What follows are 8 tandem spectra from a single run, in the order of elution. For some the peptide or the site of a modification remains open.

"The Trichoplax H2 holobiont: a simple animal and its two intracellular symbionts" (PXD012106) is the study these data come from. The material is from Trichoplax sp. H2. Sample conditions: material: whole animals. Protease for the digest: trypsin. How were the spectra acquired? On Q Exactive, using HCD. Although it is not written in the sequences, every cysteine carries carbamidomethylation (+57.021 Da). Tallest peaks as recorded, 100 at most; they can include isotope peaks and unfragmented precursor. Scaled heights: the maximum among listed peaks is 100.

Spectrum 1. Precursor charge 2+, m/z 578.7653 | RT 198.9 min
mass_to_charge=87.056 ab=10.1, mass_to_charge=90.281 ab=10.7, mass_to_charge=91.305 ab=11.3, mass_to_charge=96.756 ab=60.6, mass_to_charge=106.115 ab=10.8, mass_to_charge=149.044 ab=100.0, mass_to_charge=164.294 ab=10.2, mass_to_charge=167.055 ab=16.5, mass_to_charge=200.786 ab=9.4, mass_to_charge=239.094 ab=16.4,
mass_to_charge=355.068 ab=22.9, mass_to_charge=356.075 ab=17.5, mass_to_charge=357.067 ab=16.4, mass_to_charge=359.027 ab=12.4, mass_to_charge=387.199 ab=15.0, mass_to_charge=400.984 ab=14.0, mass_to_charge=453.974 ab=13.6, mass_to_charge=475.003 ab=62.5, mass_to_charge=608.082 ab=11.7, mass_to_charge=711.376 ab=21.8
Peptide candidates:
1. EDSNPNLPDR (low, 60%)
Peak annotations:
- y6, 711.376
- y3, 387.199
- imm(N), 87.056

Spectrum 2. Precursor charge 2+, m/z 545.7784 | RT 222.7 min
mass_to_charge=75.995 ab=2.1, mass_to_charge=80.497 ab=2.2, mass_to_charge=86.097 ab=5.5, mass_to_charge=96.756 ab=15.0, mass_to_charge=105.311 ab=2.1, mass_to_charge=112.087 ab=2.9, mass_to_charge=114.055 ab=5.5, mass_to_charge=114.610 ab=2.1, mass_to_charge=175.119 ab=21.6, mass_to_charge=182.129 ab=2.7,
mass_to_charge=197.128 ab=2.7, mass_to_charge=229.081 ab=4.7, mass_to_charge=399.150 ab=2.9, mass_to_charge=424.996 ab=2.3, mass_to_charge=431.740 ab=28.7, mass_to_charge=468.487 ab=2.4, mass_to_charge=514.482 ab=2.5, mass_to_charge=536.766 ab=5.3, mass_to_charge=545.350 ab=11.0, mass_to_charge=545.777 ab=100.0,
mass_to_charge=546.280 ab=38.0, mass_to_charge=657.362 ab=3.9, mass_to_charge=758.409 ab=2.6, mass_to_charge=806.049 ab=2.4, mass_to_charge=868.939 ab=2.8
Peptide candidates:
1. [Acetyl]-ADSTETLRR (fairly high, 90%)
Peak annotations:
- precursor²⁺, 545.777
- precursor²⁺ 13C, 546.280
- y7²⁺, 431.740
- y1, 175.119
- imm(L/I), 86.097
- b1, 114.055
- precursor-H2O²⁺, 536.766
- b2, 229.081
- y5-NH3, 657.362
- imm(R-NH3), 112.087
- b4-H2O, 399.150
- y6-NH3, 758.409

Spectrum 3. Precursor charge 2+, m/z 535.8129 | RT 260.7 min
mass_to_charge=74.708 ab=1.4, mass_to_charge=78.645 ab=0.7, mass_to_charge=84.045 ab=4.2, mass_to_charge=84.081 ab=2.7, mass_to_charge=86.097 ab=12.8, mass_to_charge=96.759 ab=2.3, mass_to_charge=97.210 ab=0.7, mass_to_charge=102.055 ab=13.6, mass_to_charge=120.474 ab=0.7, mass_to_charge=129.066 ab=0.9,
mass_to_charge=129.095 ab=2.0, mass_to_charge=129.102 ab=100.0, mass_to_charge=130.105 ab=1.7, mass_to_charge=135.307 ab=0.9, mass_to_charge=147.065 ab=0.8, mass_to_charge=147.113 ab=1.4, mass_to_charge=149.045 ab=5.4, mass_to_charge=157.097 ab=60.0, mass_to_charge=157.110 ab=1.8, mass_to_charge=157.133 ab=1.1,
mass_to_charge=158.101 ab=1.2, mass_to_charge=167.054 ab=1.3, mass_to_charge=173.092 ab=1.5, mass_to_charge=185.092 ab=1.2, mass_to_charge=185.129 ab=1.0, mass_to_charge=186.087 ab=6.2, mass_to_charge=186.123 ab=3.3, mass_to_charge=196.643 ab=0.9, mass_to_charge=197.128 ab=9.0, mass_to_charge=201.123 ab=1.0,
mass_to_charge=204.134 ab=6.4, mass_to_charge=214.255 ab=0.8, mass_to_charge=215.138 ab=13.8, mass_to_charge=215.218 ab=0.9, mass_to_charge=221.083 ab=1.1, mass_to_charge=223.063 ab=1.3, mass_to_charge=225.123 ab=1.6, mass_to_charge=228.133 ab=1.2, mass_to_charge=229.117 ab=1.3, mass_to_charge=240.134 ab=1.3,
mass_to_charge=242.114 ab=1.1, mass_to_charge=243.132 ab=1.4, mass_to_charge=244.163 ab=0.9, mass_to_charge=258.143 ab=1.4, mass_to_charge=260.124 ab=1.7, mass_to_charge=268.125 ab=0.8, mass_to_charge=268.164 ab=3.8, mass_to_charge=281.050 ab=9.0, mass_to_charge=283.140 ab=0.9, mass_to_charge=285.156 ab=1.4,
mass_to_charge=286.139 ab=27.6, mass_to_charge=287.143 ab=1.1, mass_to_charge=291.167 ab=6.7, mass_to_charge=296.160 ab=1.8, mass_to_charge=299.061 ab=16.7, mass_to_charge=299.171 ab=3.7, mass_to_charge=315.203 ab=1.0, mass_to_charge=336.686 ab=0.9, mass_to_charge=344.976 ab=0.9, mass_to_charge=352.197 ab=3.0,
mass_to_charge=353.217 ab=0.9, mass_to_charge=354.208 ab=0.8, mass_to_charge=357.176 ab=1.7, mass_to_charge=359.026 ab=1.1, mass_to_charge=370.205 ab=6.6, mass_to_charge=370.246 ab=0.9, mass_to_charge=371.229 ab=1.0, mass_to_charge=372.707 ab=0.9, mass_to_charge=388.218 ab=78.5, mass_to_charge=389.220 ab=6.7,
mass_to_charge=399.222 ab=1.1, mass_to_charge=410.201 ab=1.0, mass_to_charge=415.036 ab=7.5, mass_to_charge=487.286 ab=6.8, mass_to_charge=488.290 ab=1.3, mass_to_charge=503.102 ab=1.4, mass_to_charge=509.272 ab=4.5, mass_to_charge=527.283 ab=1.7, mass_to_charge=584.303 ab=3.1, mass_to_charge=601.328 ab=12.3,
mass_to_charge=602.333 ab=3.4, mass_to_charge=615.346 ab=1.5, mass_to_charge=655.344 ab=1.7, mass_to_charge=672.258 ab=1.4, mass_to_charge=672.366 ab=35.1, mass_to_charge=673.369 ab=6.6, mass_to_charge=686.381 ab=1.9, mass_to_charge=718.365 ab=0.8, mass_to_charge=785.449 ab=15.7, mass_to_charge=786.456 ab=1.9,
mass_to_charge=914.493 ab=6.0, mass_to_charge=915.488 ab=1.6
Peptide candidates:
1. ATLVAGSGVAPK (fairly high, 90%)
Peak annotations:
- y1-H2O, 129.102
- y9, 785.449
- imm(L/I), 86.097
- b3-H2O, 268.164
- y7-H2O²⁺, 299.171
- imm(K-NH3), 84.081
- y8, 686.381
- y9 13C, 786.456
- y1-H2O 13C, 130.105
- b2, 173.092
- y7, 615.346
- y1, 147.113
- y3, 315.203
- y2, 244.163
Probable second peptide in the scan: GVEIANVPSGK, charge 2, m/z 535.80; its peaks: b2 157.097, y2 204.134, b3 286.139, y3 291.167, y4 388.218, b4 399.222, y5 487.286, b6 584.303, y6 601.328, y7 672.366, y9 914.493

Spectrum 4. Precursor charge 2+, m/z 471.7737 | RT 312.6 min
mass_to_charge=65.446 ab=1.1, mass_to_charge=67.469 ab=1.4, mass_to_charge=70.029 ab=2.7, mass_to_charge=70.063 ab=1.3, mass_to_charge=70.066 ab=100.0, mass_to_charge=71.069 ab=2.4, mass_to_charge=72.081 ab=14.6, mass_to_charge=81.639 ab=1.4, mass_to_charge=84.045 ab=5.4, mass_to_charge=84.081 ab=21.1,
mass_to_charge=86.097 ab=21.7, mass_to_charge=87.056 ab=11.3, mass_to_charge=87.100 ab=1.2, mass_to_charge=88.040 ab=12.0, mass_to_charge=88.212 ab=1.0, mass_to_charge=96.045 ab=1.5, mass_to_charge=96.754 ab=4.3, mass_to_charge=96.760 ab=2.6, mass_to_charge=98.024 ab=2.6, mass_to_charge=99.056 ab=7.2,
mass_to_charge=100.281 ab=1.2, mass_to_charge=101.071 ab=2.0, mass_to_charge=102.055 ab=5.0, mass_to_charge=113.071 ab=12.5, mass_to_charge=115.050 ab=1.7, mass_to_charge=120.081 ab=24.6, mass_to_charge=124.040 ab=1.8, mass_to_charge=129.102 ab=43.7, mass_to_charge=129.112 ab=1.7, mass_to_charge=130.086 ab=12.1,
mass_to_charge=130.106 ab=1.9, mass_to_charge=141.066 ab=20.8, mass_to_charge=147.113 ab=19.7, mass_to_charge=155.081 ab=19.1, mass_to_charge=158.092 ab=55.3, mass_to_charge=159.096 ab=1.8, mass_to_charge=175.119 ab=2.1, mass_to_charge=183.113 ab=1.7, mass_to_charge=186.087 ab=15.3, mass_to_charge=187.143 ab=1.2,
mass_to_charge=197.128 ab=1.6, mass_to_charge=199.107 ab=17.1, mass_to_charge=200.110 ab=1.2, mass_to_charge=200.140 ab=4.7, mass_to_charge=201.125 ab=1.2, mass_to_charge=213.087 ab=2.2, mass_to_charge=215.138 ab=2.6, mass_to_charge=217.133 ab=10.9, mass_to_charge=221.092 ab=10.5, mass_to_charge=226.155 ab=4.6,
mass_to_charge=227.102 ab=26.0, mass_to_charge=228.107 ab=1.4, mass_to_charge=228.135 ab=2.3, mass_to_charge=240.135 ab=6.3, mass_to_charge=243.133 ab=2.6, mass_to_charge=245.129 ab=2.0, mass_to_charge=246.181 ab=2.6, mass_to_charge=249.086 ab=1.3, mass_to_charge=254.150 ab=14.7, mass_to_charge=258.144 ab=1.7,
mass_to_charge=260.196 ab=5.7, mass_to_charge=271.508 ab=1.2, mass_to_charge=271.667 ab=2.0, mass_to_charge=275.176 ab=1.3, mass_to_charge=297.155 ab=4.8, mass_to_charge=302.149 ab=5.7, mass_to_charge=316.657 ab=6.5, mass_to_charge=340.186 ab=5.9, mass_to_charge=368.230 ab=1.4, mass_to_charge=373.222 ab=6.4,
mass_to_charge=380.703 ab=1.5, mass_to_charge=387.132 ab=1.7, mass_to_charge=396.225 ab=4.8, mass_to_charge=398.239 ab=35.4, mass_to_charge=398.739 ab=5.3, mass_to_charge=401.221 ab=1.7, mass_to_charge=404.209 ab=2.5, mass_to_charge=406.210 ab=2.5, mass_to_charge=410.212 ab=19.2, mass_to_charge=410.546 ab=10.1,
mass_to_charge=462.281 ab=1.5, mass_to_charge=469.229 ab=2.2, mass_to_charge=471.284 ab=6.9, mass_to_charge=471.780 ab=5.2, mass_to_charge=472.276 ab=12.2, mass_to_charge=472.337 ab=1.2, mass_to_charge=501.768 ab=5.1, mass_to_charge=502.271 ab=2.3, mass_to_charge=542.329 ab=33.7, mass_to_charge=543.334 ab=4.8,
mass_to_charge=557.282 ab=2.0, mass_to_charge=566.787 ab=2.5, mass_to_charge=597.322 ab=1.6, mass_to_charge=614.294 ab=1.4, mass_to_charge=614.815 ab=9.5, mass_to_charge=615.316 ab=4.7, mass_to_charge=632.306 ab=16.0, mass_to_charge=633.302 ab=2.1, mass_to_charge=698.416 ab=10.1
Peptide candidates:
1. FPGVPAQVK (high, 98%)
Peak annotations:
- imm(P), 70.066
- y1-H2O, 129.102
- y8²⁺, 398.239
- y5, 542.329
- imm(F), 120.081
- imm(K-NH3), 84.081
- y1, 147.113
- PGV internal, 254.150
- imm(V), 72.081
- y1-NH3, 130.086
- a2, 217.133
- y7, 698.416
- a4, 373.222
- b3, 302.149
- imm(Q-NH3), 84.045
- y8²⁺ 13C, 398.739
- VPAQ internal, 396.225
- PAQ internal, 297.155
- y5 13C, 543.334
- y2, 246.181
- imm(P) 13C, 71.069
- imm(Q), 101.071
- y5²⁺, 271.667
- b2, 245.129
- y1-H2O 13C, 130.106
- b4, 401.221

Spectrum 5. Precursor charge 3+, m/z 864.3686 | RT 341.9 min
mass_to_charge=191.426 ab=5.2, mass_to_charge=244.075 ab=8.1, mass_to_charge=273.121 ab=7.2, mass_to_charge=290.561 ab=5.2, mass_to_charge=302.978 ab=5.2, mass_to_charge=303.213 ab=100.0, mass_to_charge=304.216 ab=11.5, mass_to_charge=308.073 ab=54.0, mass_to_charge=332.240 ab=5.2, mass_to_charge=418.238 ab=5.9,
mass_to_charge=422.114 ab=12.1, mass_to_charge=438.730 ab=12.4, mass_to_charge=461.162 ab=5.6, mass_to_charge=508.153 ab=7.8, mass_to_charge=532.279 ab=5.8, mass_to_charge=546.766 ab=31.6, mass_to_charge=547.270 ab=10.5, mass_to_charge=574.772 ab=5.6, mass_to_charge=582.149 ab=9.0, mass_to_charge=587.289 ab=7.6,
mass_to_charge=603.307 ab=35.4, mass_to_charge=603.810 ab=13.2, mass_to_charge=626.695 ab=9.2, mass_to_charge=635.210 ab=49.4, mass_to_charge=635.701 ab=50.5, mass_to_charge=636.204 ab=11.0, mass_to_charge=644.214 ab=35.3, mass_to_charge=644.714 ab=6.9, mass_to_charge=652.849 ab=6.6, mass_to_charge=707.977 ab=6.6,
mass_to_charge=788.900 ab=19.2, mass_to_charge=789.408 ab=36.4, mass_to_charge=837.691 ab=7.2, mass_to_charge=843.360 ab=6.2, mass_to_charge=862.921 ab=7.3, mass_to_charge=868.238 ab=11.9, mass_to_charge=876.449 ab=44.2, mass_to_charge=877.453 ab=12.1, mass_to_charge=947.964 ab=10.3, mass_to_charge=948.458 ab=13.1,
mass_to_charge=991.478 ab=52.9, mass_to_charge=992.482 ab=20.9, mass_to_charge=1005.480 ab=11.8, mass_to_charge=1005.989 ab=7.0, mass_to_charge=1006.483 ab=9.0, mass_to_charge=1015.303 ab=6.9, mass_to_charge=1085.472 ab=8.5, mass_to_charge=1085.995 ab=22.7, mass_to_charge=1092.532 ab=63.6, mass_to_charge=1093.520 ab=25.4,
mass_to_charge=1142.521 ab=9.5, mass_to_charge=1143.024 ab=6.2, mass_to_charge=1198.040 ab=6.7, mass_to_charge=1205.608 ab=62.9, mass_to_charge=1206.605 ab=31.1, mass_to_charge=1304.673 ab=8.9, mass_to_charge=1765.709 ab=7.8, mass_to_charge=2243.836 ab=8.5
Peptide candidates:
1. M[Oxidation]CNCDGNFGNTVLTDSGSLNDKR (high, 99%)
Peak annotations:
- y2, 303.213
- y10, 1092.532
- y11, 1205.608
- b2, 308.073
- y9, 991.478
- y8, 876.449
- y7, 789.408
- y11²⁺, 603.307
- y10²⁺, 546.766
- y11 13C, 1206.605
- y9 13C, 992.482
- y15²⁺, 788.900
- y11²⁺ 13C, 603.810
- y18²⁺ 13C, 948.458
- y8²⁺, 438.730
- y8 13C, 877.453
- b3, 422.114
- b7, 868.238
- y19²⁺, 1005.480
- y2 13C, 304.216
- y10²⁺ 13C, 547.270
- y18²⁺, 947.964
- y21²⁺, 1142.521
- y19²⁺ 13C2, 1006.483
- b4, 582.149
- y12, 1304.673
- b2-CH4SO, 244.075
- GNT internal, 273.121
- y19²⁺ 13C, 1005.989
- b8, 1015.303
- y12²⁺, 652.849
- y21²⁺ 13C, 1143.024
- y3, 418.238
- y4, 532.279

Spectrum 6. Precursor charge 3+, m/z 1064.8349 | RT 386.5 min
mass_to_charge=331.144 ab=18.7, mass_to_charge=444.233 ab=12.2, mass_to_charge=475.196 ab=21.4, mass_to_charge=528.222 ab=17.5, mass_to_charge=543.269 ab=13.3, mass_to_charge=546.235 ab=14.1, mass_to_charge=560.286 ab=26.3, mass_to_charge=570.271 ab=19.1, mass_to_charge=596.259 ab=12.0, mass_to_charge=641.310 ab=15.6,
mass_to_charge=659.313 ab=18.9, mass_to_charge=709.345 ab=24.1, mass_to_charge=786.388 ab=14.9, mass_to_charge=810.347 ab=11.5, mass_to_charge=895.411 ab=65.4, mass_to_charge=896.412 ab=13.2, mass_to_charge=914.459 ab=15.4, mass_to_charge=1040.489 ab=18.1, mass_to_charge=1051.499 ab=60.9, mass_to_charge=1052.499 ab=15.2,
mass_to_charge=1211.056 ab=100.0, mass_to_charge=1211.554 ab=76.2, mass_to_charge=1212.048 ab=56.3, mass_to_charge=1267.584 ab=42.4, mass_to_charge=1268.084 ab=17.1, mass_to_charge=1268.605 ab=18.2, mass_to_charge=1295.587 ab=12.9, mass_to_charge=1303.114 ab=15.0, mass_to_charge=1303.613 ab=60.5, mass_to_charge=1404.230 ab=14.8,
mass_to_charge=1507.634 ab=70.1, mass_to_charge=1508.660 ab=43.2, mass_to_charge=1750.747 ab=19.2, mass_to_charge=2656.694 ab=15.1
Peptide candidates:
1. LGSCGIAIGGLDSKIDQPDEDGVGELCGFGR (fairly high, 90%)
Peak annotations:
- y23²⁺, 1211.056
- y23²⁺ 13C, 1211.554
- y14, 1507.634
- y8, 895.411
- y10, 1051.499
- y23²⁺ 13C2, 1212.048
- y24²⁺, 1267.584
- y6, 709.345
- b5, 475.196
- y16, 1750.747
- b6-H2O, 570.271
- b7, 659.313
- CGI internal, 331.144
- y24²⁺ 13C, 1268.084
- b7-H2O, 641.310
- y10 13C, 1052.499
- y25²⁺, 1303.114
- y8 13C, 896.412
- y12, 1295.587
- y5, 596.259

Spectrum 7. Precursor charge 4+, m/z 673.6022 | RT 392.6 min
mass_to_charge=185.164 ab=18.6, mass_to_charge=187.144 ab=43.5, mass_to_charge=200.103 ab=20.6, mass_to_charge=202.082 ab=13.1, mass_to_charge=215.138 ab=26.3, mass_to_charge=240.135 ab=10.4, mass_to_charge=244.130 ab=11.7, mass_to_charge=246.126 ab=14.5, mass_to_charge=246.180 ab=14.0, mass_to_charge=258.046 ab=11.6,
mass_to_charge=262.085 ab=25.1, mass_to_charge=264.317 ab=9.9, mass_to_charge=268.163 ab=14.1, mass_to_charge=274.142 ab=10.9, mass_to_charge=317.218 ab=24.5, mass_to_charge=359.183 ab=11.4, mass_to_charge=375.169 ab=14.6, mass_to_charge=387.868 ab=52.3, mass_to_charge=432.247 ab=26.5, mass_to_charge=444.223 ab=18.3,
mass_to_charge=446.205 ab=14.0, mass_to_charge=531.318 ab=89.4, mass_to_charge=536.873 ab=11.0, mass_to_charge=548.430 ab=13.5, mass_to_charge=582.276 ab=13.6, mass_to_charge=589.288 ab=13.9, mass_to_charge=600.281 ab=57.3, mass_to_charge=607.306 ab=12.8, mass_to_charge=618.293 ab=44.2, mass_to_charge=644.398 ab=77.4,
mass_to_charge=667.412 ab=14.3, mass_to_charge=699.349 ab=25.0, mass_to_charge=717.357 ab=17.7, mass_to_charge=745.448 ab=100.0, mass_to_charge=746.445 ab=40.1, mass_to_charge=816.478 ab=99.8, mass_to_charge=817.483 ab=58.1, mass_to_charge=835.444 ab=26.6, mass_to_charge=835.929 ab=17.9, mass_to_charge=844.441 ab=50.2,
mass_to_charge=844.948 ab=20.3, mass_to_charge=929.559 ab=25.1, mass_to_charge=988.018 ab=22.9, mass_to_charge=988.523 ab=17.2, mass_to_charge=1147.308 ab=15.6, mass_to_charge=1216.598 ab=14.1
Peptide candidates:
1. TATCLAVTSVNSEDKNALATLVDAVK (fairly high, 90%)
Peak annotations:
- y7, 745.448
- y8, 816.478
- y5, 531.318
- y6, 644.398
- y8 13C, 817.483
- b6-H2O, 600.281
- y16²⁺, 844.441
- b6, 618.293
- TL-CO internal, 187.144
- y7 13C, 746.445
- y16-H2O²⁺, 835.444
- y4, 432.247
- TL internal, 215.138
- y9, 929.559
- TC internal, 262.085
- b7-H2O, 699.349
- y3, 317.218
- y19²⁺, 988.018
- y16²⁺ 13C, 844.948
- y16-NH3²⁺, 835.929
- b7, 717.357
- y19²⁺ 13C, 988.523
- TCL internal, 375.169
- y2, 246.180
- ATCL internal, 446.205
- NS internal, 202.082
- DK internal, 244.130
- b3, 274.142

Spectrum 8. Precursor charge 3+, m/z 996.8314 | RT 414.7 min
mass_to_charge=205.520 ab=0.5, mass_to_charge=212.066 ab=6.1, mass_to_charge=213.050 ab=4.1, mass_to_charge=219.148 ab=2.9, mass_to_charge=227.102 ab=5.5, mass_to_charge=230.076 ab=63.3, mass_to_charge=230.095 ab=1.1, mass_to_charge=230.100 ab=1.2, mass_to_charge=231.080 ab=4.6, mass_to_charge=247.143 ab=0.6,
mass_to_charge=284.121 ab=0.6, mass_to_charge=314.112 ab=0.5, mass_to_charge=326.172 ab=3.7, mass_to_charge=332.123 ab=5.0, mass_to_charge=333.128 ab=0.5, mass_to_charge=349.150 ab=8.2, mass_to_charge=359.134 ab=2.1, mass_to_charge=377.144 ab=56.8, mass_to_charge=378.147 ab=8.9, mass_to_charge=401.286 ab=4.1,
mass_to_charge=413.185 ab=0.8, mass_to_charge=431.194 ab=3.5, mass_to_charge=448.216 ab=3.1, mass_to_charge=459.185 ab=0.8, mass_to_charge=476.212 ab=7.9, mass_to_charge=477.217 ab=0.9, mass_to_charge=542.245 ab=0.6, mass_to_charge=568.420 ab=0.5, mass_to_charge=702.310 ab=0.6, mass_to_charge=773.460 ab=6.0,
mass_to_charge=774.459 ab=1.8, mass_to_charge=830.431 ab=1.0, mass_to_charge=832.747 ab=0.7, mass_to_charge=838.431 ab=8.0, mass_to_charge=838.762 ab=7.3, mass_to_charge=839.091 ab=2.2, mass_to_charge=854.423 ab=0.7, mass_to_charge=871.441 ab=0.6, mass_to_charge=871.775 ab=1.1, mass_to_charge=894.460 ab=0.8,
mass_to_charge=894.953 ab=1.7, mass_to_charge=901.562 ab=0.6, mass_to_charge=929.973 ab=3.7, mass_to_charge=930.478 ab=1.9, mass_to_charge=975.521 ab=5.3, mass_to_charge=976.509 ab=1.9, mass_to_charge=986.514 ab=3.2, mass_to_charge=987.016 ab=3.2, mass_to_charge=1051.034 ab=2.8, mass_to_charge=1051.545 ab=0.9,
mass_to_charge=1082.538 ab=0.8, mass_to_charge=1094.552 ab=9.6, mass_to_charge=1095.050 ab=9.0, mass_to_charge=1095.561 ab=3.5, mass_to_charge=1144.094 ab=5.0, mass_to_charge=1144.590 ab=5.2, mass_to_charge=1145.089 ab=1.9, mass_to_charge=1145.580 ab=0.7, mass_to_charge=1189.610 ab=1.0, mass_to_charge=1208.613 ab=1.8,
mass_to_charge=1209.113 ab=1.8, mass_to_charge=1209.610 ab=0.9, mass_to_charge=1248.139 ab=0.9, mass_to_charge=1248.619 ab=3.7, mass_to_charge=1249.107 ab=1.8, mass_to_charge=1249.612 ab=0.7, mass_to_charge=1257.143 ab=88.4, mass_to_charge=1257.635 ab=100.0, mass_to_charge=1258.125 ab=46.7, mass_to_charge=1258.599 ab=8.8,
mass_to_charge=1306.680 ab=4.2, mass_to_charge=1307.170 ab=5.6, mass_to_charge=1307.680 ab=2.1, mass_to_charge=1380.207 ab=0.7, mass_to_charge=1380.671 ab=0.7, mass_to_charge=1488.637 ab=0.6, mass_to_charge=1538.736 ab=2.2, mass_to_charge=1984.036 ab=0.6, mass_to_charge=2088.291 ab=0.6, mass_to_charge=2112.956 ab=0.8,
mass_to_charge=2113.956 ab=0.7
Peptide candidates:
1. DNFVPEVSELAQEVIEVDSDTRDLLR (high, 99%)
Peak annotations:
- y22²⁺ 13C, 1257.635
- y22²⁺, 1257.143
- b2, 230.076
- b3, 377.144
- y19²⁺, 1094.552
- y19²⁺ 13C, 1095.050
- b3 13C, 378.147
- a3, 349.150
- b4, 476.212
- b2-H2O, 212.066
- y6, 773.460
- PE internal, 227.102
- y8, 975.521
- y20²⁺ 13C, 1144.590
- y20²⁺, 1144.094
- b2 13C, 231.080
- y23²⁺, 1306.680
- y3, 401.286
- b2-NH3, 213.050
- y22-NH3²⁺, 1248.619
- VPE internal, 326.172
- y16²⁺, 929.973
- y17²⁺, 986.514
- y17²⁺ 13C, 987.016
- a4, 448.216
- FV-CO internal, 219.148
- y18²⁺, 1051.034
- b3-H2O, 359.134
- y20²⁺ 13C2, 1145.089
- y16²⁺ 13C, 930.478
- y21²⁺ 13C, 1209.113
- y6 13C, 774.459
- y21²⁺, 1208.613
- y10, 1189.610
- y14²⁺, 830.431
- y22-H2O²⁺, 1248.139
- y18²⁺ 13C, 1051.545
- y21²⁺ 13C2, 1209.610
- b4 13C, 477.217
- b4-NH3, 459.185
- y15²⁺, 894.460
- y24²⁺, 1380.207
- b6, 702.310
- FV internal, 247.143
- PEVSE internal, 542.245